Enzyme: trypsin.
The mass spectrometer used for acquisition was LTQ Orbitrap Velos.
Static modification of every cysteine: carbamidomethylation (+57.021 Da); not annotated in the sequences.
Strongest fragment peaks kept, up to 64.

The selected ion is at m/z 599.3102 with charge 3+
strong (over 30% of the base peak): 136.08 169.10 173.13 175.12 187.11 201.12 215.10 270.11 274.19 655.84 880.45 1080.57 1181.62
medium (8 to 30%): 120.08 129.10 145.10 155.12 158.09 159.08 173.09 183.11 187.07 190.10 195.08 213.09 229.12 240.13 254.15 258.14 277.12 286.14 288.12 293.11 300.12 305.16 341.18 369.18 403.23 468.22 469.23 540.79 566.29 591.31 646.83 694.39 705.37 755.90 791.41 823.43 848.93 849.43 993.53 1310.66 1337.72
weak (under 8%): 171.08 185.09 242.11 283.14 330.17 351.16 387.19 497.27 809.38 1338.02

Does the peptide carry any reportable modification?
The answer is no.

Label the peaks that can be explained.
175.12 y1 +R, 274.19 y2 +V, 403.23 y3 +E, 566.29 y4 +Y, 694.39 y5 +K, 823.43 y6 +E, 880.45 y7 +G, 993.53 y8 +L, 497.27 y8++, 1080.57 y9 +S, 540.79 y9++, 1181.62 y10 +T, 591.31 y10++, 1310.66 y11 +E, 655.84 y11++, 705.37 y12++ +V, 755.90 y13++ +T, 791.41 y14++ +A, 848.93 y15++ +D, 215.10 b2 +VD, 286.14 b3 +A, 387.19 b4 +T, 158.09 y1-NH3, 646.83 y11-H2O++, 369.18 b4-H2O, 187.11 a2, 258.14 a3, 145.10 int(AT-CO), 159.08 int(DA-CO), 173.09 int(AT), 173.13 int(TV-CO), 183.11 int(TV-H2O), 187.07 int(DA), 201.12 int(TV), 229.12 int(VE), 270.11 int(DAT-H2O), 288.12 int(DAT), 293.11 int(YE), 330.17 int(TVE), 136.08 imm Y, 849.43 y15++ 13C

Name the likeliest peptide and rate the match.
VDATVETSLGEKYEVR
Match confidence: 0.99

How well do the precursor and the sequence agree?
The expected m/z is 599.3073, making the error +4.9 ppm.

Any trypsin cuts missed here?
It contains 1, located after K12.

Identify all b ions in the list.
b2, b3 and b4.